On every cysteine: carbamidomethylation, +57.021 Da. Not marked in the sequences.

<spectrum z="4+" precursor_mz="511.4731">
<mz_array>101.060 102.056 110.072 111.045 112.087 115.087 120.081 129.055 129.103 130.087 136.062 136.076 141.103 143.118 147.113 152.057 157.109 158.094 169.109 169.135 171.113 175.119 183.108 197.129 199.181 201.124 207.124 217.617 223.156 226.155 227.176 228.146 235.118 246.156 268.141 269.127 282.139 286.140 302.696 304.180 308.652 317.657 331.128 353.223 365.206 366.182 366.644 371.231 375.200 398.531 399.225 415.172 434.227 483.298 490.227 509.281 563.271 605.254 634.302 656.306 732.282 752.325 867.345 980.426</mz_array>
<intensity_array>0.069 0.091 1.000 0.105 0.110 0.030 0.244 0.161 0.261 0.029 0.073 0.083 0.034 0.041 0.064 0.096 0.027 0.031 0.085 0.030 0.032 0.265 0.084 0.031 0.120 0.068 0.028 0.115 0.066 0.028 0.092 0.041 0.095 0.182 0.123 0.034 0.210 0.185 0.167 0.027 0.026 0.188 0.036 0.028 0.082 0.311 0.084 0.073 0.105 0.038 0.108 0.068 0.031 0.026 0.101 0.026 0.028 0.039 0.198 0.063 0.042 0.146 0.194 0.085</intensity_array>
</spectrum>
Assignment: RAHS(+79.97)EAPPHIDFDDEAR
How sure: 99%
Precursor error: -0.5 ppm
Share of listed intensity explained: 64%
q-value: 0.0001
Source protein: DUF8035 domain-containing protein (NCU00627, Q7SI25)
Taxon: Neurospora crassa
Neutral mass: 2041.863 Da
Stretches of unproven order: R1-A2, S4-E5, P8-H9
Fragment annotation:
H immonium	110.07
b7-H3PO4++	366.18
y1	175.12
F immonium	120.08
b5-H3PO4++	282.14
b6-H3PO4	634.30
y7	867.35
b6-H3PO4++	317.66
y2	246.16
y6	752.33
b4-H3PO4++	217.62
R-NH3 immonium	112.09
y3	375.20
y4	490.23
int. PH	235.12
E immonium	102.06
y8	980.43
b6++	366.64
b3++	183.11
b3	365.21
b7++	415.17
y11++	656.31
b6	732.28
b2	228.15
y5	605.25
b5++	331.13
y1-NH3	158.09
b4-H3PO4	434.23
int. PH-CO	207.12
b5-H3PO4	563.27
y1-H2O	157.11

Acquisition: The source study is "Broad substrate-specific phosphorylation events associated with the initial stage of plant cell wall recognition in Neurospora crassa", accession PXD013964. Sample: Neurospora crassa. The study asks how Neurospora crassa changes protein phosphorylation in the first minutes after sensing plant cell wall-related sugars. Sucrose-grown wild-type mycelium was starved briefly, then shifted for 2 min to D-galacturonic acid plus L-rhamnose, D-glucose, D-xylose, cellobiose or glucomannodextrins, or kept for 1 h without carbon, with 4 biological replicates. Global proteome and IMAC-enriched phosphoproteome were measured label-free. Recorded for this sample: strain: FGSC 2489; genotype: wild type; medium: Vogel's salts, pre-grown on 2% sucrose; treatment: glucomannodextrins; dose: 2 mM; time: 2 minute; extract: IMAC phosphopeptide enrichment. Proteolysis was carried out with trypsin. What were the spectra measured on? Q Exactive.